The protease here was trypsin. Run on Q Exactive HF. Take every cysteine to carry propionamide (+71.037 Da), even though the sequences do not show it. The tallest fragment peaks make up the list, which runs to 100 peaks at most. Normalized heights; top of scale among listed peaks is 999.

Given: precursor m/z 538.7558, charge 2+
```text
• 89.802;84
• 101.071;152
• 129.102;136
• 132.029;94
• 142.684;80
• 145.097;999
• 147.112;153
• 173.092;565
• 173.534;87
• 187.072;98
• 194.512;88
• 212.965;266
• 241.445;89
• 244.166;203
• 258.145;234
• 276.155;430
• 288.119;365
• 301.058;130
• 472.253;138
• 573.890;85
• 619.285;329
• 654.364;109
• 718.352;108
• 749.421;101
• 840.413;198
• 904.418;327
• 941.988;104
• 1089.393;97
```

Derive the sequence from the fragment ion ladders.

The precursor is at m/z 538.7558, its charge is 2+, and its neutral mass is 1075.497 Da.

y series | from C-terminus | start H2O + H+ (19.018):
y1 147.112: +128.094 = K
y2 244.166: +97.054 = P
y4 472.253: +228.087 = possibly M + P, or N + N (order not shown)
y5 619.285: +147.032 = M(+15.99)
y6 718.352: +99.067 = V
y? 904.418: +186.066 = possibly W, or A + D, or E + G (order not shown)
What is left from the last y ion to MH+: 172.09 = possibly A + T (order not shown)

Beginning at a proton (1.007), read the b ions from the N-terminus:
b2 173.092: +172.085 = possibly A + T (order not shown)
b3 288.119: +115.027 = D

Given the precursor mass, the b ion at 288.119 and the y ion at 718.352 break bonds that are 71.04 apart: A

Sequence with mass gaps: [172.085 Da]DAVM[Oxidation][228.087 Da]PK.

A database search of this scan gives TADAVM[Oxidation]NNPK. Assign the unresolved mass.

The gap of 172.085 is TA, calculated 172.085.
The gap of 228.087 is NN, calculated 228.086.
The whole peptide comes to 1075.497 Da, against 1075.497 measured.

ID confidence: confident
Annotated peaks:
y1-H2O+: 129.102
a2+: 145.097
y1+: 147.112
b2+: 173.092
int. AD: 187.072
y2+: 244.166
b3+: 288.119
y4+: 472.253
y5+: 619.285
y6+: 718.352
y8+: 904.418